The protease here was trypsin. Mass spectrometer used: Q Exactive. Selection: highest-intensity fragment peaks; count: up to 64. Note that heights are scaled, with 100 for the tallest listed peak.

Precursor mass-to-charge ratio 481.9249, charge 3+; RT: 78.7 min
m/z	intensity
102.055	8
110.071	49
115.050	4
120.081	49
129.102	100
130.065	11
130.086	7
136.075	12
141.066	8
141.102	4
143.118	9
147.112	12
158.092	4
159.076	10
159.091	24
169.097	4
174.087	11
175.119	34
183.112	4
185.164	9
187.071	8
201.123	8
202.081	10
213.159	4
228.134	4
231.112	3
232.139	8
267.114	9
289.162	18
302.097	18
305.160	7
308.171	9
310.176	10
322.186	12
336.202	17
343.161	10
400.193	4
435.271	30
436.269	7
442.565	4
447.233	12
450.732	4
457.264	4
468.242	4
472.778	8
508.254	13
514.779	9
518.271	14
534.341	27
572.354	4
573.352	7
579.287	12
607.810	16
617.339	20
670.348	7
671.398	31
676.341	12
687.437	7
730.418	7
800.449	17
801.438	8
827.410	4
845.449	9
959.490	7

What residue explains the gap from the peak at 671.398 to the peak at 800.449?
Between the peaks lies a gap of 129.051, matching glutamate (E), for which the residue mass is 129.043.

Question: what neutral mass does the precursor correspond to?
Subtract 1.00728 from the m/z and multiply the result by 3: 1442.753 Da.

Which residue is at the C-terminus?
Arginine, written R.

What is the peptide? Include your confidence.
TKGEDLEHVLFR
Confidence: 99%

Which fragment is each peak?
imm(E) at 102.055; imm(H) at 110.071; imm(F) at 120.081; y1-NH3 at 158.092; y1 at 175.119; GED internal at 302.097; y2-NH3 at 305.160; y2 at 322.186; y5²⁺ at 336.202; y3 at 435.271; y7²⁺ at 457.264; y8²⁺ at 514.779; y4 at 534.341; y10²⁺ at 607.810; y5 at 671.398; y6 at 800.449

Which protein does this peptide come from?
Phosphoacetylglucosamine mutase (MEDL_64208, A0A8S3VCR9), residues 82 to 93.

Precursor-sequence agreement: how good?
+0.8 ppm, based on a calculated m/z of 481.9245.

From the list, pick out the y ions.
y1, y2, y3, y4, y5, y6, y7, y8 and y10.

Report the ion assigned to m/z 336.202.
At m/z 336.202 the ion is y5²⁺, which denotes the last 5 residues (HVLFR), charge 2+.